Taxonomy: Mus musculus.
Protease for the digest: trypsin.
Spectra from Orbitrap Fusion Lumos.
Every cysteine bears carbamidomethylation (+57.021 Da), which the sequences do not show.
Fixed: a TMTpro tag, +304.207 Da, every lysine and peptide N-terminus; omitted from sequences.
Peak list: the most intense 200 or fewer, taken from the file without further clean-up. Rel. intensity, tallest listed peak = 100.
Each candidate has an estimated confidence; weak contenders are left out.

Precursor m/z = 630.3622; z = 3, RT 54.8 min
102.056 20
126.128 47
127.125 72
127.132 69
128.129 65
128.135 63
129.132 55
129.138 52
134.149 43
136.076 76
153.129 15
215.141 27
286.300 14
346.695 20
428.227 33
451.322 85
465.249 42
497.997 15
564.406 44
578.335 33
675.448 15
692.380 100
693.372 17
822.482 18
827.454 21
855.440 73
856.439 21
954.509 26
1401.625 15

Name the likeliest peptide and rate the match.
* CLNYVLEELK (99%)

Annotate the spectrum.
102.056: E immonium, 126.128: reporter, 127.125: reporter, 127.132: reporter, 128.129: reporter, 128.135: reporter, 129.132: reporter, 129.138: reporter, 134.149: reporter, 136.076: Y immonium, 451.322: y1+, 465.249: b1+, 564.406: y2+, 578.335: b2+, 675.448: y3-H2O+, 692.380: b3+, 822.482: y4+, 855.440: b4+, 856.439: b4+ 13C, 954.509: b5+

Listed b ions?
b1, b2, b3, b4 and b5.

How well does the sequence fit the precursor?
The m/z should be 630.3614 in theory, so the error is +1.2 ppm.

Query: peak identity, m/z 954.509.
The peak at m/z 954.509 is b5+: the first 5 residues (CLNYV), charge 1+.